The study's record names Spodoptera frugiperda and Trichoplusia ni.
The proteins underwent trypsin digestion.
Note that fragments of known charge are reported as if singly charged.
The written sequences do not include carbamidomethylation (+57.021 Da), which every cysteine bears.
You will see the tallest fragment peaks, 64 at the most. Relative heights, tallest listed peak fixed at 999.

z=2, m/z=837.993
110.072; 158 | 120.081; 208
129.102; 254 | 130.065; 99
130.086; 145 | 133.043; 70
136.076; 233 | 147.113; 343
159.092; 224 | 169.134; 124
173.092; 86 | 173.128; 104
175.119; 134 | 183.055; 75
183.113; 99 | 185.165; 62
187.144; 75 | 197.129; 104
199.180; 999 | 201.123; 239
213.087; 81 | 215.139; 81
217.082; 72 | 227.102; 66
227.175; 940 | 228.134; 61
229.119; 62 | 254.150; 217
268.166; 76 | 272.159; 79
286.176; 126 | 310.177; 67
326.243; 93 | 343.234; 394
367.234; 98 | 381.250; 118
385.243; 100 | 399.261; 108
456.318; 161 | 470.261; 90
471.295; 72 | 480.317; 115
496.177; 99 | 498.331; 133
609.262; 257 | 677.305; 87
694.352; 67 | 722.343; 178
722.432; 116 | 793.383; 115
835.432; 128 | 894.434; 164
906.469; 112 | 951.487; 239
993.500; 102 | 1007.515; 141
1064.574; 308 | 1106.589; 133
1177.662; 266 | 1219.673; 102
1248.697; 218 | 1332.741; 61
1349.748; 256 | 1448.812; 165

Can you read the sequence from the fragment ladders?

The precursor has m/z 837.993 and charge 2+, which gives a neutral mass of 1673.971 Da.

With water plus a proton (19.018) as the starting point, the y ladder from the C-terminus reads:
y1 147.113: +128.095 = K
y3 343.234: +196.121 = maybe P + V; order not shown
y4 456.318: +113.084 = L/I
y ion 951.487: +495.169 = an unassigned stretch
y ion 1064.574: +113.087 = L/I
y ion 1177.662: +113.088 = L/I
y ion 1248.697: +71.035 = A
y ion 1349.748: +101.051 = T
y ion 1448.812: +99.064 = V
From the final y ion to the whole peptide (MH+): 226.17 = a gap consistent with L/I + L/I

b ions, from the N-terminus, starting at a proton (1.007):
b2 227.175: +226.168 = a gap consistent with L/I + L/I
b3 326.243: +99.068 = V
b5 498.331: +172.088 = maybe A + T; order not shown
b ion 1219.673: +721.342 = an unassigned stretch
b ion 1332.741: +113.068 = L/I
Beyond the last b ion, up to the whole peptide (MH+, less water): 324.23 = an unassigned stretch

The steps fix <226.168>VTALL<495.169>L<196.121>K, where a mass stands for residues that they leave open. Leu and Ile weigh the same, so both are written L.

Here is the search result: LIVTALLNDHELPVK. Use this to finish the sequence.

LI accounts for the 226.168 gap (calc. 226.168).
NDHE accounts for the 495.169 gap (calc. 495.171).
PV accounts for the 196.121 gap (calc. 196.121).
Total: 1673.972 Da calculated, 1673.971 Da from the precursor.

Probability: 99%
Ions assigned: H immonium at 110.07, y1-H2O at 129.10, y1-NH3 at 130.09, y1 at 147.11, int(PV-CO) at 169.13, int(TA) at 173.09, int(VT-CO) at 173.13, int(VT-H2O) at 183.11, int(PV) at 197.13, a2 at 199.18, int(VT) at 201.12, b2 at 227.18, int(LN) at 228.13, int(VTA-H2O) at 254.15, int(TAL-H2O) at 268.17, int(VTA) at 272.16, int(TAL) at 286.18, b3 at 326.24, y3 at 343.23, int(IVTA) at 385.24, int(TALL) at 399.26, y4 at 456.32, b5-H2O at 480.32, int(NDHE) at 496.18, b5 at 498.33, y8 at 951.49, y9 at 1064.57, y10 at 1177.66, b11 at 1219.67, y11 at 1248.70, b12 at 1332.74, y12 at 1349.75, y13 at 1448.81